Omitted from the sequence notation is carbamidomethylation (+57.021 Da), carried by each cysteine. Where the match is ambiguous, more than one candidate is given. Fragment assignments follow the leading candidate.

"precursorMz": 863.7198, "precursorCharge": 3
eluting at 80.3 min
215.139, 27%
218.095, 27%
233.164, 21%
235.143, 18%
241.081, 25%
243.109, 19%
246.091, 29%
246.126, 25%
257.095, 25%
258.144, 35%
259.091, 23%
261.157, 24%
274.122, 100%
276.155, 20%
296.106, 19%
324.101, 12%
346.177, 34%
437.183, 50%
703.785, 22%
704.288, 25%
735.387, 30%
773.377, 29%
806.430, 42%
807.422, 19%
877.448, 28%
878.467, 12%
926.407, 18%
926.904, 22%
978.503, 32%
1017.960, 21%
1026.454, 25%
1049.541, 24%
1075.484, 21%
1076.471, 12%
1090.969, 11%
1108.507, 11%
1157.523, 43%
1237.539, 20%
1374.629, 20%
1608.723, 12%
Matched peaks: 218.095 a2; 246.091 b2; 773.377 y7; 926.407 y16^2+; 926.904 y16^2+ 13C; 1157.523 y10-NH3; 1374.629 y12; 1608.723 y14
Interpretation: NMFTLMNESFAECLQHLDSSSK
Confidence in the match: possible

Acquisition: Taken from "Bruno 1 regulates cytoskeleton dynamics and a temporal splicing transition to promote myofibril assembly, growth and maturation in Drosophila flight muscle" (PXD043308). The biological source of the sample is Drosophila melanogaster. The sample: material: flight muscle. Enzymatic digestion was performed using trypsin. Which instrument and fragmentation? Q Exactive HF and HCD.